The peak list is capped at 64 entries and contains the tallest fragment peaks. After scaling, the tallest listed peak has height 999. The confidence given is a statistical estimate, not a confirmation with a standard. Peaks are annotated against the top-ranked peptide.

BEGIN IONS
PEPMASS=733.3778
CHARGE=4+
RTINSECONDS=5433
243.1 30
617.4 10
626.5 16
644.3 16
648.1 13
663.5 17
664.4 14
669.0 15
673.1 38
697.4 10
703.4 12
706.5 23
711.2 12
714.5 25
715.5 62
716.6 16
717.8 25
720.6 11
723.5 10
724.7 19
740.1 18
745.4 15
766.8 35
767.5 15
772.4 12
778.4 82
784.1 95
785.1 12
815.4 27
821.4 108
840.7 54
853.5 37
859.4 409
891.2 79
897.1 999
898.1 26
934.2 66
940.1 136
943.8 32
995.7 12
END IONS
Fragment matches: {"y14++": 784.1, "y21+++": 778.4, "y22+++": 821.4, "y23+++": 859.4, "y25+++": 940.1, "b2+": 243.1, "b6+": 714.5, "b7+": 815.4, "y16++ or y24+++": 897.1}
Rank 1: IEINEDTGEHLISGQGELHLEVITQR - 99%
Mods: none
Elemental formula: C125H204N36O45
Intensity explained: 72%
Bond coverage: 8 of 25
Protein match: Elongation factor 2 (fusA, A0A558GC71)
Position in protein: 422-447

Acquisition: The material is from Haloferax volcanii. Sample conditions: strain: H66; genotype: wild type; material: cells; extract: cytosolic fraction; medium: Hv-Ca medium with uracil; time: exponential phase (OD650 0.6-0.74). The digest was prepared with trypsin. Mass spectrometer: LTQ Orbitrap Velos. Fragmentation method: CID. MS2 resolution: low (0.5 m/z tolerance).